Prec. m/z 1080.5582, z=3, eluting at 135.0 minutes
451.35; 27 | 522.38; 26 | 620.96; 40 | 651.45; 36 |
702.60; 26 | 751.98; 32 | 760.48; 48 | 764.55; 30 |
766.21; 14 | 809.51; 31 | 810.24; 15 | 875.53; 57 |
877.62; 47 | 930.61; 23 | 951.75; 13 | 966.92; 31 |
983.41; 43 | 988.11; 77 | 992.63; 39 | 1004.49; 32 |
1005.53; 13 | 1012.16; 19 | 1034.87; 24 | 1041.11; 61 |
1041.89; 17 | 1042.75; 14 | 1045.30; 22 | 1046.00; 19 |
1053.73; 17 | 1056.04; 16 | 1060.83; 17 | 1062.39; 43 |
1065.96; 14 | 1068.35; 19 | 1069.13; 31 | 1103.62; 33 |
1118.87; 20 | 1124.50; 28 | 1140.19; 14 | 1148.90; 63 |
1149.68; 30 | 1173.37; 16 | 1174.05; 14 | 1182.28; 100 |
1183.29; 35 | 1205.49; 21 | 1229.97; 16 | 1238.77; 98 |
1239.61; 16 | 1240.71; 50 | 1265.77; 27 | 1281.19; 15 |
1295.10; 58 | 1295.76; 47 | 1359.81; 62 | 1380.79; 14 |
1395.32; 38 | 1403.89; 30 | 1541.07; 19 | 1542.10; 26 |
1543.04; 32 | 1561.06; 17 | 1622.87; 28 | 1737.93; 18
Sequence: (tmtpro)-EGLGVN(deam)EVHYVDNQDC(cam)IDLIEAK(tmtpro)
Reliability: 0.98
PTMs: a TMTpro tag on the N-terminus, deamidation on N6, carbamidomethylation on C16 and a TMTpro tag on K23 | Elemental formula: C128[13C]14H225N31[15N]4O48S | Monoisotopic mass: 3238.6313 Da | Precursor mass error: +6.6 ppm | Intensity explained: 62% | Cleavages seen: 18 of 22 | Neutral mass: 3238.653 Da
Matched peaks:
ion	m/z
y1	451.35
y2	522.38
y3	651.45
y4	764.55
y5	877.62
y6	992.63
y8	1265.77
y9	1380.79
y11	1622.87
y12	1737.93
y15++	1069.13
y16++	1118.87
y22++	1403.89
b5	760.48
b6	875.53
b7	1004.49
b8	1103.62
b9++	620.96
b10++	702.60
b11++	751.98
b12++	809.51
b14++	930.61
b15++	988.11
b16++	1068.35
b17++	1124.50
b18++	1182.28
b19++	1238.77
b20++	1295.10
b21++	1359.81
b22++	1395.32
y19-H2O++	1281.19
b9 or y18++	1240.71
b7 13C	1005.53

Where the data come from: organism=Homo sapiens. Conditions of this sample: strain: HEK293A; material: cells; extract: streptavidin pulldown of biotinylated proteins; multiplexed conditions: Galphaq(Q209L)-TurboID, Galphaq(wild type)-TurboID, TurboID-CaaX control. The sample was digested using trypsin. Acquisition: CID on Orbitrap Fusion. MS2 resolution: low (0.5 m/z tolerance).